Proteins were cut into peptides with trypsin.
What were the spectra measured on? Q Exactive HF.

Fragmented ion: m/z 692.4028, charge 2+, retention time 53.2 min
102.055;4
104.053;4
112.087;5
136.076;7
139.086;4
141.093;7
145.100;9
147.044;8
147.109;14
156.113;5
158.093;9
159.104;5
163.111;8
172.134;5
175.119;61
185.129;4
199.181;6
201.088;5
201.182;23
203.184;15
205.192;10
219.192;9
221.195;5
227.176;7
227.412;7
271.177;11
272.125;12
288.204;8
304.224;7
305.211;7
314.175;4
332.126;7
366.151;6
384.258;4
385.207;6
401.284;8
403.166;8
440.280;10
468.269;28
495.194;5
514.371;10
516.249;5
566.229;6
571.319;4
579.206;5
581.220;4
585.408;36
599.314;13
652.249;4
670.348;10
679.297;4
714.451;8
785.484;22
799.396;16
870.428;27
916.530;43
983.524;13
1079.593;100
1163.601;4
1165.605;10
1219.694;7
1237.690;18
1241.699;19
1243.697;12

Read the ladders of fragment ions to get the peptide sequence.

Neutral mass 1382.791 Da (precursor m/z 692.4028, 2+).

y-ion series, C-terminus onward, starting at 19.018 (water plus a proton):
y1 175.119: +156.101 = R
y2 288.204: +113.085 = L/I
y3 401.284: +113.080 = L/I
y4 514.371: +113.087 = L/I
y5 585.408: +71.037 = A
y6 714.451: +129.043 = E
y7 785.484: +71.033 = A
y8 916.530: +131.046 = M
Remaining mass between the last y ion and MH+: 467.27 = Y with the terminal +304.21

b series from the N-terminal end, starting value H+ (1.007):
b1 468.269: +467.262 = Y with the terminal +304.21
b2 599.314: +131.045 = M
b3 670.348: +71.034 = A
b4 799.396: +129.048 = E
b5 870.428: +71.032 = A
b6 983.524: +113.096 = L/I
From: last b ion; to: whole peptide (MH+ - H2O); difference: 382.26 = an unresolved gap

Peptide match (itraq8)-YMAEALLLR; calc. mass 1382.790 Da. The ladders do not distinguish L from I.

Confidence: 99%
Identified fragments:
* 175.119 = y1
* 288.204 = y2
* 401.284 = y3
* 514.371 = y4
* 585.408 = y5
* 714.451 = y6
* 785.484 = y7
* 916.530 = y8
* 468.269 = b1
* 599.314 = b2
* 670.348 = b3
* 799.396 = b4
* 870.428 = b5
* 983.524 = b6
* 158.093 = y1-17
* 271.177 = y2-17
* 384.258 = y3-17
* 440.280 = a1
* 571.319 = a2
* 185.129 = internal-AL
* 199.181 = internal-LL-28
* 201.088 = internal-AE
* 227.176 = internal-LL
* 272.125 = internal-AEA
* 332.126 = internal-MAE
* 385.207 = internal-AEAL
* 403.166 = internal-MAEA
* 102.055 = Imm-E
* 104.053 = Imm-M
* 112.087 = Imm-R-17
* 136.076 = Imm-Y
* 305.211 = whole tag